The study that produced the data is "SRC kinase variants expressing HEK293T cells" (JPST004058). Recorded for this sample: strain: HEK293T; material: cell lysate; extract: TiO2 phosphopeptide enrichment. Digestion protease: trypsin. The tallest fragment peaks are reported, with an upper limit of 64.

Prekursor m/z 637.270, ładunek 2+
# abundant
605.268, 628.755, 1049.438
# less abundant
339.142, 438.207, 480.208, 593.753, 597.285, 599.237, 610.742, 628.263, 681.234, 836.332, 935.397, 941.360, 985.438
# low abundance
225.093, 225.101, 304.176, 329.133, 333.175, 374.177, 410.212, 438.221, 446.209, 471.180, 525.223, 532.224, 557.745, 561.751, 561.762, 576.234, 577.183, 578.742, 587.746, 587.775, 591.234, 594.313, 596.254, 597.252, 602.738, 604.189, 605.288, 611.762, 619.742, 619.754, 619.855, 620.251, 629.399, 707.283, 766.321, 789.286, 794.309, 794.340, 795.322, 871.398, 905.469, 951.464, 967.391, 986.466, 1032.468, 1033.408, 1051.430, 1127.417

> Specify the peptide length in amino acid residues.
Residues: 10.

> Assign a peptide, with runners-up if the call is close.
SHNVY(ph)IM(ox)ADK 99%

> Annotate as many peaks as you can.
225.101 (b2) | 333.175 (y3) | 339.142 (b3) | 410.212 (a4) | 438.207 (b4) | 471.180 (b7^2) | 480.208 (y4) | 525.223 (y8^2) | 561.751 (y9-CH4SO^2) | 593.753 (y9^2) | 605.268 (parent-CH4SO^2) | 628.263 (parent-H2O^2) | 628.755 (parent-NH3^2) | 681.234 (b5) | 794.309 (b6) | 836.332 (y6) | 871.398 (y7-CH4SO) | 935.397 (y7) | 941.360 (b7) | 985.438 (y8-CH4SO) | 1049.438 (y8) | 1127.417 (b9)

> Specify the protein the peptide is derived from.
Green fluorescent protein (GFP, P42212, Aequorea victoria), residues 147 to 156.

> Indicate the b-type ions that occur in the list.
b2, b3, b4, b5, b6, b7 and b9.

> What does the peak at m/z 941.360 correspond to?
m/z: 941.360 | Ion: b7 | Description: the first 7 residues (SHNVYIM), charge 1+

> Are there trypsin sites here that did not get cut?
Zero.